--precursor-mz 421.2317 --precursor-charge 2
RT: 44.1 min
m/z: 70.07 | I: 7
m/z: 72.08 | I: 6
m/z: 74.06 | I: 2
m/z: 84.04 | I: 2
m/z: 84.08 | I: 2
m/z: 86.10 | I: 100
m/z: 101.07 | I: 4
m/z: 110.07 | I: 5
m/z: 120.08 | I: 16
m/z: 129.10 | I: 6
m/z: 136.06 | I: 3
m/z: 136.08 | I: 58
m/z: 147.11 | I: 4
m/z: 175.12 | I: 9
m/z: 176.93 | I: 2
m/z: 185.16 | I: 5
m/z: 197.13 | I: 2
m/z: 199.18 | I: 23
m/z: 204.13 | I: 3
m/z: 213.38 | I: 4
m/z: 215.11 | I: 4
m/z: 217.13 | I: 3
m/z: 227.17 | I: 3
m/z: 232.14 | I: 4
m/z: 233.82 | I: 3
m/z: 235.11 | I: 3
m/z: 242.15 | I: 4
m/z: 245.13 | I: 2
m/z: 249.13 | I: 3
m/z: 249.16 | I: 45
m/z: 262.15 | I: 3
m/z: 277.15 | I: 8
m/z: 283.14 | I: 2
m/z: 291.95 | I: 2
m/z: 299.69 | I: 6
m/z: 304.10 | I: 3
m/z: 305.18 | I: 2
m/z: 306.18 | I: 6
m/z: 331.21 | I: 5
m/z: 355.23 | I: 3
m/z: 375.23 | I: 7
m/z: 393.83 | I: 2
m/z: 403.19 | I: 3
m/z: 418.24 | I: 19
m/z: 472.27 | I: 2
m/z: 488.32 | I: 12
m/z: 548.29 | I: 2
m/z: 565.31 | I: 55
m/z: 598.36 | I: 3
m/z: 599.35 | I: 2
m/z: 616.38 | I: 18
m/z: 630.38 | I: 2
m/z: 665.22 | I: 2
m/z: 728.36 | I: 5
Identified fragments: y1 = 175.12; y2 = 232.14; y3 = 331.21; y4 = 418.24; y5 = 565.31; y6 = 728.36; b2 = 277.15; y2-NH3 = 215.11; a2 = 249.16; int FS = 235.11; Imm-V = 72.08; Imm-L/I = 86.10; Imm-F = 120.08; Imm-Y = 136.08
Plausible peptides:
1. LYFSVGR, probability 99%
Formula: C40H60N10O10
Calculated monoisotopic mass: 840.4494 Da
Precursor error: -0.6 ppm
Intensity explained: 66%
Bonds covered: 6 of 6
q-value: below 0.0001
Order not fixed by the main ion series: none
Likely co-fragmented peptide: ILQILSR, 2+, precursor 421.78. Ions: b2 = 227.17; y2 = 262.15; b3 = 355.23; y3 = 375.23; y4 = 488.32; y5 = 616.38

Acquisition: The sample derives from Maribacter sp. MAR_2009_72. Sample conditions: strain: MAR_2009_72 (DSM 29384); material: cells; medium: HaHa_100V with 0.3 g/L casamino acids; treatment: galactose; dose: 2 g/L; time: harvest at OD600 0.25. Enzymatic digestion was performed using trypsin. The peptide ions were fragmented by HCD; the mass spectrometer was Q Exactive HF.